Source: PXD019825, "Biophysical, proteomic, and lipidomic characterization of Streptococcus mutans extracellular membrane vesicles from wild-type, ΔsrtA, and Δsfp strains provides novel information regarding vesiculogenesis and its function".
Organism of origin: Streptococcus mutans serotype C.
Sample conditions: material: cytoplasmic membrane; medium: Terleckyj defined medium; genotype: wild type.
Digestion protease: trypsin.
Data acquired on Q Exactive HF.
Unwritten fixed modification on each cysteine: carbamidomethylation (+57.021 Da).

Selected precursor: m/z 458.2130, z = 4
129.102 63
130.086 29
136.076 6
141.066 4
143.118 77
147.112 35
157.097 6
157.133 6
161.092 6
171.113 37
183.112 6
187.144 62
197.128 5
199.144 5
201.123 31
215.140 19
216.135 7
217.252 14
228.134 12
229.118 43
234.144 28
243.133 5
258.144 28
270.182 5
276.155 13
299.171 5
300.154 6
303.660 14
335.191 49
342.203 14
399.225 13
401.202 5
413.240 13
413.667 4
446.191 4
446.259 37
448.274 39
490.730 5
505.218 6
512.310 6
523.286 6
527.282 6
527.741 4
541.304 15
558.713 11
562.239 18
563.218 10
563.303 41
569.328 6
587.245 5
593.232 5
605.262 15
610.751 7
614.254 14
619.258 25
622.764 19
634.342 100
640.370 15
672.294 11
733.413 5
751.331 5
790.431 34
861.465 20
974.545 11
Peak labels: y1-H2O 129.102 | y1-NH3 130.086 | y1 147.112 | a2 187.144 | b2-H2O 197.128 | b2 215.140 | y2-H2O 258.144 | y2 276.155 | int GLE 300.154 | y4 446.259 | y10²⁺ 587.245 | y11-NH3²⁺ 614.254 | y11²⁺ 622.764 | y12²⁺ 672.294 | y14²⁺ 751.331
Peptide call: TLNSAVANAENNFGLEK with a calcium ion in place of two protons (+37.947 Da) (unlocalised) (confidence 0.90)
Protein match: Large ribosomal subunit protein uL22 (rplV, Q8DS19)
Location: 54-70
Protein's organism: Streptococcus mutans
Observed mass: 1828.823 Da